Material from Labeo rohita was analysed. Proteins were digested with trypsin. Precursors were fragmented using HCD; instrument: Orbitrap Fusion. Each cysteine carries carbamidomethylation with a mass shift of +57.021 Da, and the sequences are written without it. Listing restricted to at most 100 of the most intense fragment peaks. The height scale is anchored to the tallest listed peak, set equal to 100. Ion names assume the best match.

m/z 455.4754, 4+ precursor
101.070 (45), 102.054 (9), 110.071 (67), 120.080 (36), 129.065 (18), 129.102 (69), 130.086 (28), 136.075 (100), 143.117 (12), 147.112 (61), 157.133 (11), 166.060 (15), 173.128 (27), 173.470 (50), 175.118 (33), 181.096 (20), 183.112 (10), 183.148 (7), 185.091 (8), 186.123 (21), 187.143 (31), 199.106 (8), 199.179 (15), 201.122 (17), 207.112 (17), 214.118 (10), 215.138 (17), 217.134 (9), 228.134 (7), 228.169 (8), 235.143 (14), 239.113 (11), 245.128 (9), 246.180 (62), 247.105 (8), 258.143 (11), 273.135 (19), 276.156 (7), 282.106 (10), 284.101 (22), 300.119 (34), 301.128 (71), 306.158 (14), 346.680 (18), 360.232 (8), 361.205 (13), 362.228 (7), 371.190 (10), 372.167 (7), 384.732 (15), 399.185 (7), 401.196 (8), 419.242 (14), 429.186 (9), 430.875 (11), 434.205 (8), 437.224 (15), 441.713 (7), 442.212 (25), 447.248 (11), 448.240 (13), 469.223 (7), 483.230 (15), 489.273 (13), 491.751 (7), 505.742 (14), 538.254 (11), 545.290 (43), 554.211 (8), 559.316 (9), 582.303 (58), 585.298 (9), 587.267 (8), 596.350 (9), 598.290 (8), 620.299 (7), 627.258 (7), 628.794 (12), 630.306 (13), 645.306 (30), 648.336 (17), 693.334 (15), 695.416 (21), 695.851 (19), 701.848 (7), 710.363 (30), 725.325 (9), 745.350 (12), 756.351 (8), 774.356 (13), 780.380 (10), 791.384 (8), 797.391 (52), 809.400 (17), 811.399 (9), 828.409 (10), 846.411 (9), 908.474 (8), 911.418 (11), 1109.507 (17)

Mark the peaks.
m/z 147.112: y1
m/z 246.180: y2
m/z 361.205: y3
m/z 448.240: y4
m/z 545.290: y5
m/z 809.400: y7
m/z 908.474: y8
m/z 695.851: y12(2+)
m/z 129.065: b2
m/z 429.186: b4
m/z 774.356: b7
m/z 911.418: b8
m/z 505.742: b9(2+)
m/z 587.267: b10(2+)
m/z 129.102: y1-18
m/z 130.086: y1-17
m/z 228.169: y2-18
m/z 791.384: y7-18
m/z 756.351: b7-18
m/z 628.794: b11-18(2+)
m/z 101.070: a2
m/z 282.106: internal-PSD-18
m/z 300.119: internal-PSD
m/z 372.167: internal-AYH
m/z 399.185: internal-PSDV
m/z 483.230: internal-HPFT
m/z 582.303: internal-PFTHV
m/z 110.071: immonium H
m/z 120.080: immonium F
m/z 136.075: immonium Y

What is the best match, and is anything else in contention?
GAYHPFTHVYTPSDVK [very strong]

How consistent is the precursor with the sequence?
Theory gives m/z 455.4757; the error is then -0.7 ppm.